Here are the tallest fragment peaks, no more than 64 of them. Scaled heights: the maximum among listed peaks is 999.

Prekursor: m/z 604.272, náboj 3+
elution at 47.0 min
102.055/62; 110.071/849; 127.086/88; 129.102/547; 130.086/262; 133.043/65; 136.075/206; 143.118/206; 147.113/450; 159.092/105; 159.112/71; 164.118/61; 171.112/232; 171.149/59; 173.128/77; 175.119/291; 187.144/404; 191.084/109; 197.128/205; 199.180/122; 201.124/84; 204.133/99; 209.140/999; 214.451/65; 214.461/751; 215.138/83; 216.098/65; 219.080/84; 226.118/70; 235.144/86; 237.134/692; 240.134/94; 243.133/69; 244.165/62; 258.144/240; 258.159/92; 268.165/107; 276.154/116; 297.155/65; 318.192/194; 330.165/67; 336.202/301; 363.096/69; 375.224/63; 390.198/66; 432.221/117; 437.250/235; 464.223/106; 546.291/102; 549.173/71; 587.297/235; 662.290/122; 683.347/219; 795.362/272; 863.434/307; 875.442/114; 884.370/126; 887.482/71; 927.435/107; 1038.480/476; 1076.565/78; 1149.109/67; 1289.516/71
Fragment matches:
- 147.113: y1 +K
- 276.154: y2 +E
- 375.224: y3 +V
- 546.291: y5 +GN
- 683.347: y6 +H
- 927.435: y8 +PM(ox)
- 464.223: y8²⁺
- 1289.516: y11 +SC(cam)D
- 237.134: b2 +HV
- 336.202: b3 +V
- 884.370: b7
- 129.102: y1-H2O
- 130.086: y1-NH3
- 258.144: y2-H2O
- 863.434: y8-CH4SO
- 432.221: y8-CH4SO²⁺
- 318.192: b3-H2O
- 209.140: a2
- 363.096: SC(cam)D internal
- 549.173: WSC(cam)D internal
- 102.055: imm(E)
- 110.071: imm(H)
- 133.043: imm(C(cam))
- 159.092: imm(W)
Plausible peptides:
#1 HVVWSC(cam)DPM(ox)HGNVEK (0.99)
Calculated monoisotopic mass: 1809.7927 Da
Share of listed intensity explained: 52%
Cleavages seen: 9 of 14
Neutral mass: 1809.794 Da
Residues whose order the peaks leave open: H1-V2, S5-D7, P8-M9, G11-N12

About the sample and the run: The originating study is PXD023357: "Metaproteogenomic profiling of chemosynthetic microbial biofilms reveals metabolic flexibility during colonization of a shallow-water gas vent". Protease used: trypsin.